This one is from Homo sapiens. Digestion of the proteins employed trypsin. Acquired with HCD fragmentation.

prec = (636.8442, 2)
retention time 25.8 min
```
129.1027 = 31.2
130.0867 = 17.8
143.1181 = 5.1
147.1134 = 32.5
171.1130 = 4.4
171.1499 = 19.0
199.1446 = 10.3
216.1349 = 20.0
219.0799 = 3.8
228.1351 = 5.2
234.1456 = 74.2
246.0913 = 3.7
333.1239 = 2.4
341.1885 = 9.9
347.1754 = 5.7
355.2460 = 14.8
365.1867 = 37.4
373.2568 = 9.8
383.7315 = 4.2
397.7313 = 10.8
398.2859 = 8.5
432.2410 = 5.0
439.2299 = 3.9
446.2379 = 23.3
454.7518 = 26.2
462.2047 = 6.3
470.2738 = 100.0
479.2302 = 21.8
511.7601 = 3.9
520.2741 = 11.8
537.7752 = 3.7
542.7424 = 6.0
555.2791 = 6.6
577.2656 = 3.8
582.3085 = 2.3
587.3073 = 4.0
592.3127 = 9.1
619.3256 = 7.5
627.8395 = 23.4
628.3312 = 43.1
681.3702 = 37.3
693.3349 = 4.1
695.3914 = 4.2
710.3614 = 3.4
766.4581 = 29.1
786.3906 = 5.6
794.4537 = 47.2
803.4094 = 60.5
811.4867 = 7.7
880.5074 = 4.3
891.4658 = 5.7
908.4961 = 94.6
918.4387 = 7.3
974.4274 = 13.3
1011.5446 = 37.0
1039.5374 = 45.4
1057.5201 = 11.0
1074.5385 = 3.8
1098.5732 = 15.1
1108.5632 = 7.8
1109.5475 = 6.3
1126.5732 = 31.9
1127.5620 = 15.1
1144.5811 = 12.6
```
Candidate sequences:
  VVRDPNLNMSK (prob. 0.99)
Mods: none
Precursor mass error: +6.5 ppm
Explained intensity: 90%
Source protein: Potassium voltage-gated channel subfamily A member 10 (KCNA10, Q16322)
Residues: 249-259
Neutral mass: 1271.674 Da
Residues whose order the peaks leave open: P5-N6
Assignments:
129.1027 → y1-H2O
130.0867 → y1-NH3
147.1134 → y1
171.1499 → a2
199.1446 → b2
216.1349 → y2-H2O
219.0799 → internal MS
228.1351 → internal NL
234.1456 → y2
246.0913 → internal NM
333.1239 → internal NMS
341.1885 → b6²⁺
347.1754 → y3-H2O
355.2460 → b3
365.1867 → y3
397.7313 → b7²⁺
439.2299 → internal PNLN
446.2379 → b8-NH3²⁺
454.7518 → b8²⁺
462.2047 → y4-NH3
470.2738 → b4
479.2302 → y4
511.7601 → b9-NH3²⁺
520.2741 → b9²⁺
537.7752 → y9²⁺
555.2791 → b10-NH3²⁺
587.3073 → y10²⁺
592.3127 → y5
627.8395 → p-H2O²⁺
628.3312 → p-NH3²⁺
681.3702 → b6
766.4581 → a7
786.3906 → y7-NH3
794.4537 → b7
803.4094 → y7
880.5074 → a8
891.4658 → b8-NH3
908.4961 → b8
918.4387 → y8
1011.5446 → a9
1039.5374 → b9
1057.5201 → y9-NH3
1074.5385 → y9
1098.5732 → a10
1108.5632 → b10-H2O
1109.5475 → b10-NH3
1126.5732 → b10